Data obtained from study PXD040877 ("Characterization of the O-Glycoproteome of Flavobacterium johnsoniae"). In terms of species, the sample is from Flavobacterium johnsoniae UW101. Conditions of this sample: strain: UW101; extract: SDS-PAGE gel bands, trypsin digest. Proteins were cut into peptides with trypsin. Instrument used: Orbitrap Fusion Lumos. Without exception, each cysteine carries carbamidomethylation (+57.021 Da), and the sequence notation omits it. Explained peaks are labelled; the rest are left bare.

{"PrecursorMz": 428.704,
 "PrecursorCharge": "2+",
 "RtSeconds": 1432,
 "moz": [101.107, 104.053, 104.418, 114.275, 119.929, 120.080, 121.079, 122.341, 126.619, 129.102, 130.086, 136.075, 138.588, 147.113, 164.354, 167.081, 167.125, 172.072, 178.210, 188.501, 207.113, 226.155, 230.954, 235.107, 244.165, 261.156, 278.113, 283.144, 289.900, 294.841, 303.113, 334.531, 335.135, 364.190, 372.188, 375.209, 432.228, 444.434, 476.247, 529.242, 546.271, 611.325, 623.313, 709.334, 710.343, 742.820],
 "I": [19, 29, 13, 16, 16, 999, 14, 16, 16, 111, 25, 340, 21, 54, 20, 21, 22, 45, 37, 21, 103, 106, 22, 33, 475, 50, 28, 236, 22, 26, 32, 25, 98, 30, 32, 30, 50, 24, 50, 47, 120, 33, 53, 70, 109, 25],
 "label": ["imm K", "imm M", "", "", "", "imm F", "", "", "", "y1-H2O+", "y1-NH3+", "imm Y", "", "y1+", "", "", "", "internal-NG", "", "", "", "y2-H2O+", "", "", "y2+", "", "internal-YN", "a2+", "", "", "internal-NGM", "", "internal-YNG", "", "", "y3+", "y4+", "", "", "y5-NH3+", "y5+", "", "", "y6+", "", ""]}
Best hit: FYNGMPK, probability 99%
Mods: none
Calculated mass: 855.3949 Da
Matched intensity: 77%
From protein: Uncharacterized protein (Fjoh_2059, A5FI83)
Residues: 1168-1174
Protein's organism: Flavobacterium johnsoniae
Stretches of unproven order: none